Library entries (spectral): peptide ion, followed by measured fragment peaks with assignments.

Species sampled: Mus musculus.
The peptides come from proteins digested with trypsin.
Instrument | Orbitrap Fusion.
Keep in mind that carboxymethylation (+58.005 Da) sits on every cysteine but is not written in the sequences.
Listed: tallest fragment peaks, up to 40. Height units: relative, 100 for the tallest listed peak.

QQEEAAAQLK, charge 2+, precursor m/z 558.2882
110.072 13
129.103 57 y1-H2O
136.076 17
147.114 34 y1
173.471 63
175.120 50
179.039 19
212.104 14
240.099 43 b2-NH3
246.157 23
260.199 24 y2
290.148 26
315.705 17
338.172 14
373.217 24
388.256 13 y3
393.695 24
394.768 15
412.777 22
416.301 18
419.190 23
423.714 89
430.683 18
430.785 58
448.798 20
459.298 31 y4
484.677 22
498.183 13 b4-NH3
530.336 38 y5
531.332 35
540.770 13
547.284 30
549.285 100 precursor-H2O++
601.373 46 y6
675.344 18
712.386 14
730.417 29 y7
804.392 13
839.378 16
859.457 33 y8
ID confidence: near certain, 99%

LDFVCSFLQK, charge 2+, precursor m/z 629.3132
120.081 70 imm. F
129.102 8 y1-H2O
130.086 7 y1-NH3
143.118 7
147.113 8 y1
171.113 10
173.495 10
183.113 12
201.124 22 a2
215.140 9
219.150 25 FV-CO internal
229.119 34 b2
235.109 5 SF internal
240.135 5
243.135 8
247.145 9 FV internal
257.161 8 y2-H2O
258.146 14 y2-NH3
275.173 14 y2
298.142 5
300.157 10
330.183 5
343.163 6
376.189 23 b3
378.114 10 CSF-H2O internal
388.257 11 y3
396.124 8 CSF internal
429.250 7
484.243 5
509.210 8 CSFL internal
535.329 7 y4
594.839 22
606.364 5
622.359 16 y5
766.357 5
783.375 100 y6
882.443 39 y7
1029.511 34 y8
1144.540 22 y9
1188.670 14
ID confidence: near certain, 99%